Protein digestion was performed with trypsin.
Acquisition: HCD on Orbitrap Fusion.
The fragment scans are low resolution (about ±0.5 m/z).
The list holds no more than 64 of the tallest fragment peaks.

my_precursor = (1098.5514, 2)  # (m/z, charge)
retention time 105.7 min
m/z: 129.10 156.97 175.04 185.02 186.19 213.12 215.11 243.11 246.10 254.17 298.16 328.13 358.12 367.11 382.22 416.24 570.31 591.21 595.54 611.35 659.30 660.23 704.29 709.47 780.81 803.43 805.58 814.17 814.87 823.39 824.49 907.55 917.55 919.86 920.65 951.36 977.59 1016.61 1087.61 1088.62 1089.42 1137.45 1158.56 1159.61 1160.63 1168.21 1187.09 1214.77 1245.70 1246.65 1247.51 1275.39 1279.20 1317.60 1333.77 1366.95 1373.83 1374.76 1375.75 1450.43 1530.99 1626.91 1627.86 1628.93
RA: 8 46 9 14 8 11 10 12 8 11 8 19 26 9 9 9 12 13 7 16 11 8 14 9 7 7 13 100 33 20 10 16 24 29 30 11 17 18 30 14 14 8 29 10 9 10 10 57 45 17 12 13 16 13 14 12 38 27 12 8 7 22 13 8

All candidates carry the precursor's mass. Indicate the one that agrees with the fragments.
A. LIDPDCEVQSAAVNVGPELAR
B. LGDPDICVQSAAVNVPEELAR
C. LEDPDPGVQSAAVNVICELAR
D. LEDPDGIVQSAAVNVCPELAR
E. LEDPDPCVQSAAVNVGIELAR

Option C, LEDPDPGVQSAAVNVICELAR. The counts of b and y ions that match are 2 for A, 5 for B, 21 for C, 9 for D and 9 for E.

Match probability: 0.99
Fragment assignments: y1 at 175.04 | y2 at 246.10 | y5 at 591.21 | y6 at 704.29 | y7 at 803.43 | y8 at 917.55 | y9 at 1016.61 | y10 at 1087.61 | y11 at 1158.56 | y12 at 1245.70 | y13 at 1373.83 | y16 at 1626.91 | y16^2+ at 814.17 | y19^2+ at 977.59 | b2 at 243.11 | b3 at 358.12 | b5 at 570.31 | b8 at 823.39 | b9 at 951.36 | a2 at 215.11 | prec-H2O^2+ at 1089.42 | b8 M+1 at 824.49 | y10 M+1 at 1088.62 | y11 M+1 at 1159.61 | y12 M+1 at 1246.65 | y13 M+1 at 1374.76 | y16 M+1 at 1627.86